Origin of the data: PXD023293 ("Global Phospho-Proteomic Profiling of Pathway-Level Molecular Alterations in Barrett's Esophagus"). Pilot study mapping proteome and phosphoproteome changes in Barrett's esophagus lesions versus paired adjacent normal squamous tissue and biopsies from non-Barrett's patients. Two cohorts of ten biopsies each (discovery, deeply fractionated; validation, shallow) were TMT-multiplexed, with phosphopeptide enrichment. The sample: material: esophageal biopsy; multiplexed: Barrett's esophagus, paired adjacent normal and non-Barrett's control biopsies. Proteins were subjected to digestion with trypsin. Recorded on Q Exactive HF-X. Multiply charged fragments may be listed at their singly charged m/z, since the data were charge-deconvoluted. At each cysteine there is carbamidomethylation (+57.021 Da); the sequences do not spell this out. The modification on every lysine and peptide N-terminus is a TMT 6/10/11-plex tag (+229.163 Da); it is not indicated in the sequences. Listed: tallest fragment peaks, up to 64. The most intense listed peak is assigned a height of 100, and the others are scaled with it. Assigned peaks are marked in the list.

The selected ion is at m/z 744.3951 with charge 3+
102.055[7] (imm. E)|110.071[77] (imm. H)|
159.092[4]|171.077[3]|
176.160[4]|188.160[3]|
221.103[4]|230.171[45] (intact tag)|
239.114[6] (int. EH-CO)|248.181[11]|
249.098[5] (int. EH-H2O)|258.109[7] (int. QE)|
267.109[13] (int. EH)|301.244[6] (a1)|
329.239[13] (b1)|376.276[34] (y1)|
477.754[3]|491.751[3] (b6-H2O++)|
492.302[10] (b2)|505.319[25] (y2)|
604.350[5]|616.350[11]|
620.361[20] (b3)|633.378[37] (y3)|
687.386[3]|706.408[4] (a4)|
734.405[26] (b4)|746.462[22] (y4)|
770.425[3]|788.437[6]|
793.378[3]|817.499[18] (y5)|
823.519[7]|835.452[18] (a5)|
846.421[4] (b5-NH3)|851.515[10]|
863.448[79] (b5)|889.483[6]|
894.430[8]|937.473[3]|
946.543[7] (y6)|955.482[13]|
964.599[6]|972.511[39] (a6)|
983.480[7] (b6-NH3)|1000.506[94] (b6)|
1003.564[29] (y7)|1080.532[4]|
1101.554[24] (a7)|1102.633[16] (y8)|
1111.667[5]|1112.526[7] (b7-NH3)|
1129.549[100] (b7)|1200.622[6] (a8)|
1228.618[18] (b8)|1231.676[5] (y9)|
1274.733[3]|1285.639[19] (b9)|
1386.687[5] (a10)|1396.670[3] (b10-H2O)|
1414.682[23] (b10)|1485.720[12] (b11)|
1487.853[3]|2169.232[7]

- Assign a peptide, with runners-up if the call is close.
  VYQNEHEVGEAIQEK
Match probability: 0.99
Could also be: nothing close

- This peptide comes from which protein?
  Aldo-keto reductase family 1 member B10 (AKR1B10, O60218), residues 48 to 62.